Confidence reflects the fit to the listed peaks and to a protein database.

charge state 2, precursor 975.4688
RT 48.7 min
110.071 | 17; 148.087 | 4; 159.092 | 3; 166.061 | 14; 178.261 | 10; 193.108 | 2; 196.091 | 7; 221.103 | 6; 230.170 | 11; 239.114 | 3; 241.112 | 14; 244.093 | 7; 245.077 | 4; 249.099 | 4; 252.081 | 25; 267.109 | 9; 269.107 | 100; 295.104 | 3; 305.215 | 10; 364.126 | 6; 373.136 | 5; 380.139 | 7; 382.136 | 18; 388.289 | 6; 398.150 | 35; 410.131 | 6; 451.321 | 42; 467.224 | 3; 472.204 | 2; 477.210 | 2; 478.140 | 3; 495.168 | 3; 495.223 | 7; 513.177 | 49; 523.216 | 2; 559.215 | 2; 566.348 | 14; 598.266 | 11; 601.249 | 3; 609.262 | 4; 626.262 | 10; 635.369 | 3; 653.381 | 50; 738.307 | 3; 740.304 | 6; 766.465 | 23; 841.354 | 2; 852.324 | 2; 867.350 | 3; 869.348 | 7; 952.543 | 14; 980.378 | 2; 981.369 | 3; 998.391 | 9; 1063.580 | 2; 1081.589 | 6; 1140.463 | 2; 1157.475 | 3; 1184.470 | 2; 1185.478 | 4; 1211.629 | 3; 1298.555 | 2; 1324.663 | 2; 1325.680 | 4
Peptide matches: {"MHEDINEEWISDK(tmtpro)": 0.99}
Mods: a TMTpro tag on K13; Molecular formula: C78[13C]7H129N19[15N]2O29S; Calculated mass: 1948.9161 Da; Bonds covered: 11 of 12; From protein: NADH-ubiquinone oxidoreductase 75 kDa subunit, mitochondrial (Ndufs1, Q91VD9); Residues: 277-289; Species: Mus musculus; Observed mass: 1948.923 Da
Annotated peaks:
269.11: b2
653.38: y3
513.18: b4
451.32: y1
398.15: b3
766.47: y4
382.14: int(HED)
110.07: immonium H
566.35: y2
241.11: a2
952.54: y5
598.27: a5
626.26: b5
305.22: tag ion
998.39: b8
267.11: int(HE)
380.14: b3-18
869.35: b7
244.09: int(NE)
495.22: int(HEDI)
740.30: b6
1081.59: y6
364.13: int(HED-18)
373.14: int(NEE)
245.08: int(ED)
249.10: int(HE-18)
495.17: b4-18
981.37: b8-17
239.11: int(HE-28)
159.09: immonium W
635.37: y3-18
1324.66: y8
980.38: b8-18
1063.58: y6-18
559.22: int(NEEW)
472.20: int(EDIN)
1184.47: b9
852.32: b7-17
841.35: a7

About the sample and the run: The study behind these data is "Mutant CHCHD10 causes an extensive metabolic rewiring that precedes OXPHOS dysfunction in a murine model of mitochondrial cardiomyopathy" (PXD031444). The biological material was derived from Mus musculus. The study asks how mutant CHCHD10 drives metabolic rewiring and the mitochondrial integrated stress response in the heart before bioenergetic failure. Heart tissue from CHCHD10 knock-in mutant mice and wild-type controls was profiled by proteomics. Conditions of this sample: material: heart. Digested with trypsin. How were the spectra acquired? On Orbitrap Fusion Lumos, using HCD.